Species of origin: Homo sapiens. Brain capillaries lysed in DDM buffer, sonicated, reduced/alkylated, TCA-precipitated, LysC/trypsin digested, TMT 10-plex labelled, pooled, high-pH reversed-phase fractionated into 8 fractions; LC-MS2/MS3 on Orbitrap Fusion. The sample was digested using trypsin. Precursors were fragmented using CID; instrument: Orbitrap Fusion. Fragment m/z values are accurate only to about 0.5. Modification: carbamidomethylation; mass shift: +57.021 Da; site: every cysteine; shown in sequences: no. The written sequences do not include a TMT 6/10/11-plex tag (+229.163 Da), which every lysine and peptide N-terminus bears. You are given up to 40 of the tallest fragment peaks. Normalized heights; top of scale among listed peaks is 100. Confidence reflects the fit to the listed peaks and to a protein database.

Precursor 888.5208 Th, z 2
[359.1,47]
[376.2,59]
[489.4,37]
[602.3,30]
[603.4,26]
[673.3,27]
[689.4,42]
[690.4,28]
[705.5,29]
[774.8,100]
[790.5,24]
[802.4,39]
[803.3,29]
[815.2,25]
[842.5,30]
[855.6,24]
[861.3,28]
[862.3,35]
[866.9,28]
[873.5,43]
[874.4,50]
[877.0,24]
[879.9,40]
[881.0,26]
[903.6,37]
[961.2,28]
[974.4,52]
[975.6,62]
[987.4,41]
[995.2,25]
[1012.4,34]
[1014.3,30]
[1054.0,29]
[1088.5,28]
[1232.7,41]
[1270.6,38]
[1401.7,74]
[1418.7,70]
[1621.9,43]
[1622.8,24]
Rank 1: EWGAEALTSLIK
How sure: 99%
Elemental formula: C76[13C]8H136N16[15N]2O23 | Calculated mass: 1775.0235 Da | Precursor error: +2.0 ppm | Backbone bonds with an ion: 8 of 11 | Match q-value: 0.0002 | Protein: Protein MON2 homolog (MON2, Q7Z3U7) | Location: 833-844 | Species: Homo sapiens
Interpreted peaks: y1 = 376.2; y2 = 489.4; y4 = 689.4; y5 = 790.5; y6 = 903.6; y7 = 974.4; b1 = 359.1; b4 = 673.3; b5 = 802.4; b6 = 873.5; b6-18 = 855.6; b3 or y3 = 602.3; parent-18^2 = 879.9